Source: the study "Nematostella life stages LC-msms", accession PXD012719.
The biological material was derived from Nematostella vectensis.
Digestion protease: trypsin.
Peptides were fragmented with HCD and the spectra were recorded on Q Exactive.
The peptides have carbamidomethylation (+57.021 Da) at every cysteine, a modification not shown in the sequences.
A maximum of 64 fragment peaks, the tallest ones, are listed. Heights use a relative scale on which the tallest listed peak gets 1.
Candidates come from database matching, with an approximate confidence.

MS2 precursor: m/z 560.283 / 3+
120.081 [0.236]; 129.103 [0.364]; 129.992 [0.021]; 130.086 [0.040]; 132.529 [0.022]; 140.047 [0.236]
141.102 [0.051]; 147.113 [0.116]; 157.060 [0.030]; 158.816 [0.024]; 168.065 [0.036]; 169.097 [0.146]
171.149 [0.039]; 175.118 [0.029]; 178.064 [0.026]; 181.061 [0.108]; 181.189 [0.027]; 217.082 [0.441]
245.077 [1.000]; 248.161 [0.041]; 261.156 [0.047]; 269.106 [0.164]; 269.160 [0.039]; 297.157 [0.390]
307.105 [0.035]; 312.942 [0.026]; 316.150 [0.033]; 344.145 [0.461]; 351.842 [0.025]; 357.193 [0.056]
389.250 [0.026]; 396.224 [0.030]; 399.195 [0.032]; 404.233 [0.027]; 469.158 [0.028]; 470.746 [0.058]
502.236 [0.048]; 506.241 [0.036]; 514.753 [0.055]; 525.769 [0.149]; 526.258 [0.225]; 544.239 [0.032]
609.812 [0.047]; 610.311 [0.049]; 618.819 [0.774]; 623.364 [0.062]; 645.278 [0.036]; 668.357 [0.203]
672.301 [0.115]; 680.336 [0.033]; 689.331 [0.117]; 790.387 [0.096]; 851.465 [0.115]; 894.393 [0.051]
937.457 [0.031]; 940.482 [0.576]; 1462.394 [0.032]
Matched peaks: 147.113 is y1 +K; 261.156 is y3 +GG; 389.250 is y4 +K; 940.482 is y9; 470.746 is y9++; 618.819 is y12++ +PAQ; 668.357 is y13++ +V; 245.077 is b2 +DE; 344.145 is b3 +V; 937.457 is b9; 129.103 is y1-H2O; 130.086 is y1-NH3; 525.769 is y10-H2O++; 526.258 is y10-NH3++; 609.812 is y12-H2O++; 610.311 is y12-NH3++; 217.082 is a2; 316.150 is a3; 141.102 is internal PA-CO; 169.097 is internal PA; 297.157 is internal PAQ; 396.224 is internal VPAQ; 680.336 is internal PTSEHK
Best candidate: DEVVPAQPTSEHKGGK, high
Mods: none; Elemental formula: C71H115N21O26; Explained intensity: 72%; Bond coverage: 8 of 15; From protein: 40S ribosomal protein S3 (NEMVEDRAFT_v1g158071, A7RFX1); Residues: 215-230; Order not shown by the fragments: D1-E2, P5-Q7, P8-T9, S10-H12